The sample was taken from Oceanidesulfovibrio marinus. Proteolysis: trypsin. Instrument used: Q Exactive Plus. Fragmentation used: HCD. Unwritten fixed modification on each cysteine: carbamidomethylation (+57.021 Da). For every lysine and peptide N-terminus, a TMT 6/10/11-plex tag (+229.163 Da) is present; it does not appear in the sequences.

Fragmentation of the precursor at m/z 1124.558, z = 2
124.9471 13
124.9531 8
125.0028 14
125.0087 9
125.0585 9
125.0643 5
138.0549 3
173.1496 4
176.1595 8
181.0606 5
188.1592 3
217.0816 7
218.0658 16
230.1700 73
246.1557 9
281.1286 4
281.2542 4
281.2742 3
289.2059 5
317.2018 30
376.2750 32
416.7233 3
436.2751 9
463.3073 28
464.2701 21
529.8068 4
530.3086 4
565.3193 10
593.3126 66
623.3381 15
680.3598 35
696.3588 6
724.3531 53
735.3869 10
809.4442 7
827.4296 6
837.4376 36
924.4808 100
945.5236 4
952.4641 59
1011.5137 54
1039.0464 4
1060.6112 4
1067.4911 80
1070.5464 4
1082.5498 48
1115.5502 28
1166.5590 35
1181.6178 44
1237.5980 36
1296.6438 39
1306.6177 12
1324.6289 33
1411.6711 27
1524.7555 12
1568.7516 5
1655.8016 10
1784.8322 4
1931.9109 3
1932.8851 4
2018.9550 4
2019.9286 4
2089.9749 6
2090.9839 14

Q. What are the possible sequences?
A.
1) SFEMIDDVASPFGCSK: 0.99

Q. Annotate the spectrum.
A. y1 = 376.2750 | y2 = 463.3073 | y3 = 623.3381 | y4 = 680.3598 | y5 = 827.4296 | y6 = 924.4808 | y7 = 1011.5137 | y8 = 1082.5498 | y9 = 1181.6178 | y10 = 1296.6438 | y11 = 1411.6711 | y12 = 1524.7555 | y13 = 1655.8016 | y14 = 1784.8322 | y15 = 1931.9109 | b1 = 317.2018 | b2 = 464.2701 | b3 = 593.3126 | b4 = 724.3531 | b5 = 837.4376 | b6 = 952.4641 | b7 = 1067.4911 | b8 = 1166.5590 | b9 = 1237.5980 | b10 = 1324.6289 | b12 = 1568.7516 | b10-H2O = 1306.6177 | a1 = 289.2059 | a2 = 436.2751 | a3 = 565.3193 | a4 = 696.3588 | a5 = 809.4442 | parent-H2O²⁺ = 1115.5502 | whole tag = 230.1700

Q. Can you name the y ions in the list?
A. y1, y2, y3, y4, y5, y6, y7, y8, y9, y10, y11, y12, y13, y14 and y15.

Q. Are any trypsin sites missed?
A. No missed sites.

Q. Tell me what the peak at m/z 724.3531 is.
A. That's b4 at m/z 724.3531, in other words the first 4 residues (SFEM), charge 1+.